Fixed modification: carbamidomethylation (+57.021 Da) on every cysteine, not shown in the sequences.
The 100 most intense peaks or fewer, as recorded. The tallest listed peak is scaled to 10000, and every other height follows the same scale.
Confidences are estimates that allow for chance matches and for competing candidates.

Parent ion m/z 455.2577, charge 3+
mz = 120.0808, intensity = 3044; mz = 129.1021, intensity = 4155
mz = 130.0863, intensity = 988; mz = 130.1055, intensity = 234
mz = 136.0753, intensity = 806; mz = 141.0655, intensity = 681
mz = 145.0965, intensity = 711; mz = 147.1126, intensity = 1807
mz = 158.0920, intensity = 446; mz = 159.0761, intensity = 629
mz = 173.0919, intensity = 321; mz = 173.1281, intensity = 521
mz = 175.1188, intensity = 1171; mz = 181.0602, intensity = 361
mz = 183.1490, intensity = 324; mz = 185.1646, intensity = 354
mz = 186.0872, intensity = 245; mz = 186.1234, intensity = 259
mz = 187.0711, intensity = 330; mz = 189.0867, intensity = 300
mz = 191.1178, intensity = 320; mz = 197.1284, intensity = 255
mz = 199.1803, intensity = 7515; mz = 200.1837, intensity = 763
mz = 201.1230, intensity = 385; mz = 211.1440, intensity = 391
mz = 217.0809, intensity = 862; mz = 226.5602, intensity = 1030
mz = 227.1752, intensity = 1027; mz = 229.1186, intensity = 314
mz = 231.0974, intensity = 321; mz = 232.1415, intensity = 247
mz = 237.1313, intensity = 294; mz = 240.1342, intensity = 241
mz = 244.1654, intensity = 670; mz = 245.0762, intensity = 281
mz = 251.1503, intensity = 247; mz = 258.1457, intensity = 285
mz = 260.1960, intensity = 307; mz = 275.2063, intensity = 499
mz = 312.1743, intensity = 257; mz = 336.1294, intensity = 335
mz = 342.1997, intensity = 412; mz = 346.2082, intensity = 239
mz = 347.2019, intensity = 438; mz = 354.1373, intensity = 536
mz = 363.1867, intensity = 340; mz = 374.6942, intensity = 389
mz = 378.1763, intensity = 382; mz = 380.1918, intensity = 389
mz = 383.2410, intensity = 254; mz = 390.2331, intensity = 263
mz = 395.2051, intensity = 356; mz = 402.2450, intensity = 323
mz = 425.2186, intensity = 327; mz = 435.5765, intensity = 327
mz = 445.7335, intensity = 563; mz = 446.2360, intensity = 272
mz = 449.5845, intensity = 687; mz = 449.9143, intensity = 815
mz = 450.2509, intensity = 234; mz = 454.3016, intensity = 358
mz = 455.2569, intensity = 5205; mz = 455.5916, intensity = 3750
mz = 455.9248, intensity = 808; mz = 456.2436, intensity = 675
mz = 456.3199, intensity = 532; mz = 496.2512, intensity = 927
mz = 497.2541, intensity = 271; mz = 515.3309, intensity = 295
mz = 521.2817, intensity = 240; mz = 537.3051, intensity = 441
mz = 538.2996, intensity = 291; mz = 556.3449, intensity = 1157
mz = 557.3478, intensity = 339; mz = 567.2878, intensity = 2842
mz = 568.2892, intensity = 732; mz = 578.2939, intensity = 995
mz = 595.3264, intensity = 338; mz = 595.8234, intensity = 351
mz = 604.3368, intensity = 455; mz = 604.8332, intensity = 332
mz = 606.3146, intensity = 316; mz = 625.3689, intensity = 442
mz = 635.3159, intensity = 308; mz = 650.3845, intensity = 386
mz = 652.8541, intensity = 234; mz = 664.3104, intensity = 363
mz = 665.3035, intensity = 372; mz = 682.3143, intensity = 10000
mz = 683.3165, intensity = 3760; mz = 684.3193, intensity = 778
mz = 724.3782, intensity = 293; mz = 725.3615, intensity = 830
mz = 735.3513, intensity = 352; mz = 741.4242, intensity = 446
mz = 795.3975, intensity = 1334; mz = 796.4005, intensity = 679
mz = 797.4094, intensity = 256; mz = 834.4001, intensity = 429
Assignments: {"175.12": "y1 +R", "402.25": "y3 +IN", "515.33": "y4 +L", "741.42": "y6 +PE", "604.34": "y9++ +YFR", "312.17": "b4++", "425.22": "b6++ +PE", "538.30": "b8++ +LI", "595.33": "b9++ +N", "158.09": "y1-NH3", "595.82": "y9-NH3++", "606.31": "b4-NH3", "449.58": "p-NH3+++", "455.26": "p+++", "120.08": "Imm-F", "136.08": "Imm-Y", "455.59": "p+++ isotope", "455.92": "p+++ 2nd isotope", "604.83": "y9++ isotope"}
Candidate peptides:
1. RYFRPELINR (fairly confident, 90%)
Molecular formula: C62H98N20O15
Theoretical neutral mass: 1362.7521 Da
Mass error: -0.6 ppm
Matched intensity: 23%
Bond coverage: 6 of 9
From protein: ATPase with chaperone activity, ATP-binding subunit (Ferpe_0227, H9UA35)
Protein positions: 627-636
Measured neutral mass: 1362.751 Da
Probable second peptide in the scan: LIDATYGR (2+, m/z 454.74): b2 227.18, y2 232.14, b3 342.20, y3 395.21, y4 496.25, y5 567.29, y6 682.31, y7 795.40

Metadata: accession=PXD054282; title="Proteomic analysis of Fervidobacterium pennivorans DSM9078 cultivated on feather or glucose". Organism: Fervidobacterium pennivorans DSM 9078. Experimental condition: strain: DSM 9078; genome: CP003260. The enzyme used for digestion was trypsin. Spectra from Orbitrap Exploris 480.